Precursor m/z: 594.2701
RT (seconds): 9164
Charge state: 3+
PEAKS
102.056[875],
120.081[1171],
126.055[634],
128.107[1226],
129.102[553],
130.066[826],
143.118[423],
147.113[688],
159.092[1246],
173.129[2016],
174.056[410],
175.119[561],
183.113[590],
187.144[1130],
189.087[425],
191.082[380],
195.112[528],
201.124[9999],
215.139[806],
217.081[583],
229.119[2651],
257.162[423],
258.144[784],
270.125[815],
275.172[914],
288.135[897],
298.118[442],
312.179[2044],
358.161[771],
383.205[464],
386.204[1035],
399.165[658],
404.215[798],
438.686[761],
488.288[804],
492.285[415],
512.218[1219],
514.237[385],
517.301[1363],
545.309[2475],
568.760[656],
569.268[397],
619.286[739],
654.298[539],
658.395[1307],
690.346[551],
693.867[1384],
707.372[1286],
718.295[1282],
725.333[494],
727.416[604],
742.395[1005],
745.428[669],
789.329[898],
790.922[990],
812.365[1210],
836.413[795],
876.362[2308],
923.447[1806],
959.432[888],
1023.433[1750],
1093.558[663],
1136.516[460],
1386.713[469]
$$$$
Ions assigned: 175.119 y_1, 312.179 y_2, 514.237 y_4, 718.295 y_6, 789.329 y_7, 876.362 y_8, 438.686 y_8(2+), 1023.433 y_9, 512.218 y_9(2+), 1136.516 y_10, 568.760 y_10(2+), 619.286 y_11(2+), 229.119 b_2, 358.161 b_3, 654.298 y_6-64, 725.333 y_7-64, 812.365 y_8-64, 959.432 y_9-64, 201.124 a_2, 187.144 int(TL-28), 215.139 int(TL), 270.125 int(WT-18), 288.135 int(WT), 102.056 imm E, 120.081 imm F, 159.092 imm W
Top candidate: DLEWTLFSAGM(ox)SDHR
Match confidence: near certain
Monoisotopic mass: 1779.7886 Da
Intensity explained: 53%
Backbone bonds with an ion: 11 of 14
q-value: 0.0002
Source protein: Heteroous nuclear ribonucleoprotein H1 (HNRNPH1, A0A8V0YJ12)
Position in protein: 313-327
Taxon: Gallus gallus
Precursor neutral mass: 1779.788 Da
Order not shown by the fragments: D1-L2, G10-M11, S12-D13

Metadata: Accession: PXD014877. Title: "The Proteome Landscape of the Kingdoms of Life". Sample conditions: organism: Gallus gallus; fraction: high-pH fraction 7. The peptides come from proteins digested with trypsin. MS/MS on Q Exactive, fragmentation by HCD.